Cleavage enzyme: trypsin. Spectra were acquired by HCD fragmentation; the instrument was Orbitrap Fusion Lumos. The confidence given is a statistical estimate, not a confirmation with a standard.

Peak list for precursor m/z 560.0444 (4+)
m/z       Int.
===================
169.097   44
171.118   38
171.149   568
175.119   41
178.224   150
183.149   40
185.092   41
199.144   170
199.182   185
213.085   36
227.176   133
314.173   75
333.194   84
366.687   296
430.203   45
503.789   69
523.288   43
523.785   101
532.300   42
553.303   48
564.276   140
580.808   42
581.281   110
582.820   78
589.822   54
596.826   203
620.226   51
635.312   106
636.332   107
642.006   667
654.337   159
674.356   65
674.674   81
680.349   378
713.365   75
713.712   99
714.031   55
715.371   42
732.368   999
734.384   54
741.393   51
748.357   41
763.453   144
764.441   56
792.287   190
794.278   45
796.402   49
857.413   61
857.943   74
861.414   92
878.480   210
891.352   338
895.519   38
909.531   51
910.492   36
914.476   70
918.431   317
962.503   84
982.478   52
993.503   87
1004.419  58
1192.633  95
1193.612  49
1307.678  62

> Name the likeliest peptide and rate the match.
VVDPLARPIDDKGEPASNSTR 99%

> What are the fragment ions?
175.119 [y1+], 564.276 [y5+], 635.312 [y6+], 732.368 [y7+], 366.687 [y7++], 861.414 [y8+], 918.431 [y9+], 581.281 [y11++], 962.503 [y18++], 642.006 [y18+++], 680.349 [y19+++], 713.365 [y20+++], 199.144 [b2+], 314.173 [b3+], 171.149 [a2+], 169.097 [int(PA)]

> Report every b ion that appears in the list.
b2 and b3.

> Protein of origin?
ATP synthase subunit alpha, chloroplastic (atpA, M9PQN6), residues 108 to 128.

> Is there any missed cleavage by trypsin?
Yes: after K12 (1 in all).

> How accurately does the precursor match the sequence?
The m/z calculates to 560.0435, so the error is +1.7 ppm.